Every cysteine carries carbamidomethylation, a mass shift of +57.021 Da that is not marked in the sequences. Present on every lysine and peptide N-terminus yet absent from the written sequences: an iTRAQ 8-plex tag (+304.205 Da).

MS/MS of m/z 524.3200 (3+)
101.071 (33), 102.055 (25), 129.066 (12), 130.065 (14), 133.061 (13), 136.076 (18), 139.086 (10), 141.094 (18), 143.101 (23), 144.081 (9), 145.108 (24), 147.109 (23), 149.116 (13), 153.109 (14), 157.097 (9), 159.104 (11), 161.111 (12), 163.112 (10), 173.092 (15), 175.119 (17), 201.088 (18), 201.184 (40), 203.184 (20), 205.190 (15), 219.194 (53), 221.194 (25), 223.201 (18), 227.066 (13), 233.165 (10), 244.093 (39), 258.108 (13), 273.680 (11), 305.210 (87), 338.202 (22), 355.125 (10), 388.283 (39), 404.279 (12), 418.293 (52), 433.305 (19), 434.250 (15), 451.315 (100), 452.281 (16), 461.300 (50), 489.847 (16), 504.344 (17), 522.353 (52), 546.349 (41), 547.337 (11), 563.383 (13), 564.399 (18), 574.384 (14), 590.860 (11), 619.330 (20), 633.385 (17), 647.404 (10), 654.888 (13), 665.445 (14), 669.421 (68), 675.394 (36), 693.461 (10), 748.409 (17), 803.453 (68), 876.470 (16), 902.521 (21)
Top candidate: LQEQVFAK, probability 0.99
PTMs: only the fixed ones
Monoisotopic mass: 1569.9340 Da
Share of listed intensity explained: 41%
Bonds covered: 7 of 7
From protein: Ribosomal protein S7 (rps7, F1DGP0)
Residues: 132-139
Observed mass: 1569.938 Da
Stretches of unproven order: none
Peaks accounted for:
101.071 33 imm(Q)
102.055 25 imm(E)
129.066 12 none
130.065 14 none
133.061 13 none
136.076 18 none
139.086 10 none
141.094 18 none
143.101 23 none
144.081 9 none
145.108 24 none
147.109 23 none
149.116 13 none
153.109 14 none
157.097 9 none
159.104 11 none
161.111 12 none
163.112 10 none
173.092 15 none
175.119 17 none
201.088 18 none
201.184 40 none
203.184 20 none
205.190 15 none
219.194 53 none
221.194 25 none
223.201 18 none
227.066 13 none
233.165 10 none
244.093 39 none
258.108 13 none
273.680 11 none
305.210 87 whole tag
338.202 22 none
355.125 10 none
388.283 39 none
404.279 12 none
418.293 52 b1
433.305 19 y1-H2O
434.250 15 none
451.315 100 y1
452.281 16 none
461.300 50 none
489.847 16 none
504.344 17 y2-H2O
522.353 52 y2
546.349 41 b2
547.337 11 none
563.383 13 none
564.399 18 none
574.384 14 none
590.860 11 none
619.330 20 none
633.385 17 none
647.404 10 a3
654.888 13 none
665.445 14 none
669.421 68 y3
675.394 36 b3
693.461 10 none
748.409 17 none
803.453 68 b4
876.470 16 none
902.521 21 b5

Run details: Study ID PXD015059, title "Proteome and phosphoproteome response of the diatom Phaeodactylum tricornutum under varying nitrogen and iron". The sample originates from Phaeodactylum tricornutum. Recorded for this sample: material: cells. Digest: trypsin. The experiment used LTQ Orbitrap Velos as its mass spectrometer.